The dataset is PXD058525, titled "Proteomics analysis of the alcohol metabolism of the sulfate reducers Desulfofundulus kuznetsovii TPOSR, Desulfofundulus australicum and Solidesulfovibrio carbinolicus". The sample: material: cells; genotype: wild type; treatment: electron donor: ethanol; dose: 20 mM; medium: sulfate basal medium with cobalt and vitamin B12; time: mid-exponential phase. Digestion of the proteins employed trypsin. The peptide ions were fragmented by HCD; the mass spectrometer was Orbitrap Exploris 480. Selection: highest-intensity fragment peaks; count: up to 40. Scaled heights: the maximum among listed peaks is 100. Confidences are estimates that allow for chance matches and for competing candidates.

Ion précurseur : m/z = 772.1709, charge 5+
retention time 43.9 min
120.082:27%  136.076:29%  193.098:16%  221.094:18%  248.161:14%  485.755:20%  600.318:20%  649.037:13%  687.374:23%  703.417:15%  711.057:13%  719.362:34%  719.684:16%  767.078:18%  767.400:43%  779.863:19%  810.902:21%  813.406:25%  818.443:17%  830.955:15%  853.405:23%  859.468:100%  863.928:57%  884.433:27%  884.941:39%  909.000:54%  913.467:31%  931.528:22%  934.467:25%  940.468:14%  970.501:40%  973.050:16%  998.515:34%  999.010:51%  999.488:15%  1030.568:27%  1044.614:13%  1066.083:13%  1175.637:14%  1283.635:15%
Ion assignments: y(2) +TK at 248.161; y(14)++ at 779.863; y(15)++ +F at 853.405; b(9) at 970.501; b(9)++ at 485.755; y(8)-H2O at 940.468; b(7)-H2O at 767.400; imm(F) at 120.082; imm(Y) at 136.076
Top candidate: SVVRDDLNALAELYADDGYAFAEADVDMQKHADTK
Estimated probability: 60%
Other candidates: -
Neutral mass: 3855.818 Da
Probable co-eluting peptide: WADKVGGDISIMLLDKASLER/3 at m/z 773.08, with b(5) at 600.318; y(6) at 703.417; y(7) at 818.443; y(8) at 931.528; y(9) at 1044.614